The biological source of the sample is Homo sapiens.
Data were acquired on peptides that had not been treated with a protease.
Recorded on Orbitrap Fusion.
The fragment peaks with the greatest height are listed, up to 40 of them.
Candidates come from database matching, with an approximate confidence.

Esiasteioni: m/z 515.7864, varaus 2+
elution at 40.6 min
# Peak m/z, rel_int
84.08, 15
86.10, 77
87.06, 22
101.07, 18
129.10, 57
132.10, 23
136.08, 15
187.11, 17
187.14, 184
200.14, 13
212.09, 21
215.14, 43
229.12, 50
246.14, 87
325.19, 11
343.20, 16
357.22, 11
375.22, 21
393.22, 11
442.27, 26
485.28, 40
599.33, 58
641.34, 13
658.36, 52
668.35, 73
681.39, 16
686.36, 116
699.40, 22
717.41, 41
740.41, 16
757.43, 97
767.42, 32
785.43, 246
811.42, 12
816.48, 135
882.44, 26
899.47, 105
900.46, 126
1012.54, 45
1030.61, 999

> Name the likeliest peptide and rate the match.
RLSQNSVNL (confident)

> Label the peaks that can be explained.
86.10 -> immonium L/I, 87.06 -> immonium N, 101.07 -> immonium Q, 132.10 -> y1, 229.12 -> y2-NH3, 246.14 -> y2, 357.22 -> b3, 393.22 -> b7 2+, 485.28 -> b4, 599.33 -> b5, 658.36 -> a6, 668.35 -> b6-H2O, 686.36 -> b6, 757.43 -> a7, 767.42 -> b7-H2O, 785.43 -> b7, 882.44 -> b8-NH3, 899.47 -> b8

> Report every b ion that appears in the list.
b3, b4, b5, b6, b7 and b8.

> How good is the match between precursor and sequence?
Using the theoretical m/z of 515.7856, one obtains an error of +1.5 ppm.

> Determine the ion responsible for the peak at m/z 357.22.
m/z 357.22 is b3: the first 3 residues (RLS), charge 1+.